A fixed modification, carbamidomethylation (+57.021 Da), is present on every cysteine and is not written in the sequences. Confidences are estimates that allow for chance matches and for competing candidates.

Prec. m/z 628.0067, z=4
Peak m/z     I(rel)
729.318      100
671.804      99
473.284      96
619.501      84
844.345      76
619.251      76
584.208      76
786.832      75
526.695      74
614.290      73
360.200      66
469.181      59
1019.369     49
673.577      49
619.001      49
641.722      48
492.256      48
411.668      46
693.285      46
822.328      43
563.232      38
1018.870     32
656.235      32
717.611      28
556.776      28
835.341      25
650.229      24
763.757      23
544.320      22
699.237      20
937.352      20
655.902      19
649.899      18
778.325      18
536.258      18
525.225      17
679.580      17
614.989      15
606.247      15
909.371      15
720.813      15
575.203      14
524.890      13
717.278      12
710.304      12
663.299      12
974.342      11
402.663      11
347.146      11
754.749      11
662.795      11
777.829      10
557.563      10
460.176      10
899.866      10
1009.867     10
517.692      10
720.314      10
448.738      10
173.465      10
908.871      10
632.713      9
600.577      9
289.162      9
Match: YRDEEEDDDDDESHQSALANR - secure
Elemental formula: C98H145N31O47; Bond coverage: 13 of 20; Taxon: Mus musculus; Neutral mass: 2507.998 Da; Stretches of unproven order: Y1-E5, H14-S16, N20-R21
Matched peaks:
y2 +NR: 289.162
y3 +A: 360.200
y4 +L: 473.284
y5 +A: 544.320
y8++ +HQS: 448.738
y9++ +S: 492.256
y10++ +E: 556.776
y11++ +D: 614.290
y12++ +D: 671.804
y13++ +D: 729.318
y14++ +D: 786.832
y14+++: 524.890
y15++ +D: 844.345
y15+++: 563.232
y16++ +E: 908.871
y16+++: 606.247
b5: 693.285
b5++: 347.146
b6 +E: 822.328
b6++: 411.668
b7 +D: 937.352
b7++: 469.181
b8++ +D: 526.695
b9++ +D: 584.208
b10++ +D: 641.722
b11++ +D: 699.237
b12++ +E: 763.757
b16+++: 655.902
b17++ +A: 1018.870
b17+++: 679.580
b18+++ +L: 717.278
y12-H2O++: 662.795
y13-H2O++: 720.314
y14-H2O++: 777.829
y14-NH3++: 778.325
y15-H2O++: 835.341
y16-H2O++: 899.866
b6-H2O++: 402.663
b7-H2O++: 460.176
b8-H2O++: 517.692
b9-H2O++: 575.203
b10-H2O++: 632.713
b12-H2O++: 754.749
b16-H2O++: 974.342
b17-H2O++: 1009.867
y14+++ iso1: 525.225
b16+++ iso1: 656.235
y12-H2O++ iso1: 663.299
b18+++ iso1: 717.611
y13-H2O++ iso1: 720.813
y16++ iso1: 909.371
b17++ iso1: 1019.369

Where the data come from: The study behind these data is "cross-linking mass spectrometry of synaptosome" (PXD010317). The origin of the sample is Mus musculus. Cross-linking mass spectrometry with the MS-cleavable cross-linker DSSO was used to map protein-protein interactions and complex architecture in synaptosome and microsome fractions from mouse hippocampus and cerebellum. Each preparation was fractionated by strong cation exchange and the later, higher-charged fractions were analysed by LC-MS. Sample conditions: run type: fraction series; strain: C57BL/6; material: cerebellum; extract: synaptosome fraction; treatment: DSSO cross-linking; fraction: SCX fraction 17. Proteins were subjected to digestion with trypsin. Note that the data were acquired on LTQ Orbitrap Elite with CID fragmentation.